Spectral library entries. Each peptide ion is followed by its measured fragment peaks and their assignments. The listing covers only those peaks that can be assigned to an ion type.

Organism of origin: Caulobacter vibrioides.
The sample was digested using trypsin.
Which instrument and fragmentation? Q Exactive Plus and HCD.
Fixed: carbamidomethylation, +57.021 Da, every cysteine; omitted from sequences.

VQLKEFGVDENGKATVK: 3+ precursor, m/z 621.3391
129.102/875 (y1-H2O)
130.086/350 (y1-NH3)
147.113/371 (y1)
211.107/358 (b2-NH3)
228.134/999 (b2)
246.181/185 (y2)
272.122/66 (internal GVD)
341.219/108 (b3)
359.216/116 (y7++)
414.733/64 (y8-H2O++)
418.264/106 (y4)
481.251/190 (y9++)
598.360/59 (b5)
603.384/261 (y6)
717.427/116 (y7)
802.444/193 (b7)
809.429/93 (y15-NH3++)
817.941/252 (y15++)
846.468/228 (y8)
961.500/323 (y9)
1264.653/93 (y12)
Confidence: confident